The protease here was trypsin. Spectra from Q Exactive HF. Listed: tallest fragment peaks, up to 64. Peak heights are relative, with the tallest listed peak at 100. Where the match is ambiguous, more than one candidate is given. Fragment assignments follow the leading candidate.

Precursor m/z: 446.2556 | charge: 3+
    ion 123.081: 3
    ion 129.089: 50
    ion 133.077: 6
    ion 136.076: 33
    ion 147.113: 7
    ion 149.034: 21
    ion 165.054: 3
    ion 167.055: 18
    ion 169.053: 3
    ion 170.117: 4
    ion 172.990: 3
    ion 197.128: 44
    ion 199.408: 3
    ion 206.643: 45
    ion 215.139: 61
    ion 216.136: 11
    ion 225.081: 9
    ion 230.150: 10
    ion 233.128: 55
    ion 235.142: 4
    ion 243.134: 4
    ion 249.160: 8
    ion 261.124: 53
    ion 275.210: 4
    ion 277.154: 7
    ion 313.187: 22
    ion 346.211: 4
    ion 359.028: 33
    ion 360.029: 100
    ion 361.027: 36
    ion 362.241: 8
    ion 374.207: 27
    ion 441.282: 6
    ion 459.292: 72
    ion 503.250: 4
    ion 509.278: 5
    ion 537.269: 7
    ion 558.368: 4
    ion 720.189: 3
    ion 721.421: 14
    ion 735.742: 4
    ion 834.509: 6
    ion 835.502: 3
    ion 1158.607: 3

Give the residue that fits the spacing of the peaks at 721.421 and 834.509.
The distance between the peaks is 113.088, which fits the residue mass of leucine or isoleucine (L/I), 113.084.

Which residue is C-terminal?
It is lysine (K).

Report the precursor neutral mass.
By the relation M = (m/z − 1.00728) × 3, M is 1335.745 Da.

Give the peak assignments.
136.076 imm. Y; 147.113 y1; 215.139 a2; 230.150 y4(2+); 243.134 b2; 275.210 y2; 313.187 internal PSK; 362.241 y3; 374.207 internal IPY; 441.282 y4-H2O; 459.292 y4; 503.250 b4; 537.269 internal PYIY; 721.421 y6; 834.509 y7

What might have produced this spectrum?
EIPYIYVPSKK, 0.99

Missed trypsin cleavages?
1 missed: after K10.

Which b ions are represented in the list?
b2 and b4.